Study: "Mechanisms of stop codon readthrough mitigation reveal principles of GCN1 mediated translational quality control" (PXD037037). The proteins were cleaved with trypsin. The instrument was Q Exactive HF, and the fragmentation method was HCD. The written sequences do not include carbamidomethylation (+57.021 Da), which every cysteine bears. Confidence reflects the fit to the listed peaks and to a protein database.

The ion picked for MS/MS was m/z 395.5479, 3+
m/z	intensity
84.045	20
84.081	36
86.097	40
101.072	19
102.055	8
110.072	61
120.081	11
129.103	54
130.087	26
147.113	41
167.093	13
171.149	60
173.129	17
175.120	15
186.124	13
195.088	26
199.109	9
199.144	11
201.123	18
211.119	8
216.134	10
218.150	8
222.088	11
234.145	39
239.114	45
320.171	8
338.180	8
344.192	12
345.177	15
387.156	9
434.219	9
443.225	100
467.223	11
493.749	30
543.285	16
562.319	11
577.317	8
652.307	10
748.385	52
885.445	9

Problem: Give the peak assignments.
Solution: y8 2+ = 443.23 | immonium H = 110.07 | a2 = 171.15 | y1-H2O = 129.10 | y7 = 748.39 | int. TH = 239.11 | y1 = 147.11 | immonium L/I = 86.10 | y2 = 234.15 | immonium K-NH3 = 84.08 | y9 2+ = 493.75 | y1-NH3 = 130.09 | int. HG = 195.09 | immonium E-H2O = 84.05 | immonium Q = 101.07 | int. VT = 201.12 | int. VT-CO = 173.13 | y10 2+ = 543.29 | y3-NH3 = 345.18 | int. HG-CO = 167.09 | y3-H2O = 344.19 | y5 = 562.32 | b2 = 199.14 | y2-H2O = 216.13 | y8-H2O 2+ = 434.22 | y8 = 885.45 | int. VTH-H2O = 320.17 | int. TH-CO = 211.12 | int. VTH = 338.18 | immonium E = 102.06

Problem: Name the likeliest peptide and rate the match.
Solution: VVTHGESLQSK, almost certain

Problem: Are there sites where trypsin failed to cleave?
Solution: No missed cleavages.